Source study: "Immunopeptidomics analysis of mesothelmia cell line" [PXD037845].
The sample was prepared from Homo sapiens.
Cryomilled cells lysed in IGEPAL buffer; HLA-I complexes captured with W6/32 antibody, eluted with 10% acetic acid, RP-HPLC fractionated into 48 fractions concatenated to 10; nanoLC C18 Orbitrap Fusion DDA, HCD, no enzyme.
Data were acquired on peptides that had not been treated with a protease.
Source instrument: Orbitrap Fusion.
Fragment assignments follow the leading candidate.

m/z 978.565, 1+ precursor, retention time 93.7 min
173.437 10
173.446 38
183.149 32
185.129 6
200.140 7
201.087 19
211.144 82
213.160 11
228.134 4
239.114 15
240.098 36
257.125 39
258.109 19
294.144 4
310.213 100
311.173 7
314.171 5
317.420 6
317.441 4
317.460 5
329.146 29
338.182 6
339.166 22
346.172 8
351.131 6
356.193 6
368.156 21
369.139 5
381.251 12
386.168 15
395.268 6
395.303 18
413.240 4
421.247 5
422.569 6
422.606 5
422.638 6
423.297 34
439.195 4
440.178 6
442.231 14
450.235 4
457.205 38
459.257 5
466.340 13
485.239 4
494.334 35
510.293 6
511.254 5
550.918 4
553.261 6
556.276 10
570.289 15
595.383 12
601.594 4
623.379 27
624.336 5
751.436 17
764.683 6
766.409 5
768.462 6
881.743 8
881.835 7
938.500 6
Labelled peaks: 257.125 y2; 386.168 y3; 556.276 y5; 766.409 y7; 213.160 b2; 310.213 b3; 423.297 b4; 239.114 y2-H2O; 368.156 y3-H2O; 395.303 a4; 381.251 internal LPLG; 413.240 internal LGLE; 510.293 internal PLGLE
First choice: VLPLGLETH
Confidence: 98%
Mods: none
Elemental formula: C45H75N11O13
Calculated monoisotopic mass: 977.5546 Da
Explained intensity: 31%
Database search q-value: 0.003
Protein's organism: Homo sapiens
Order not fixed by the main ion series: V1-L2, G5-L6, T8-H9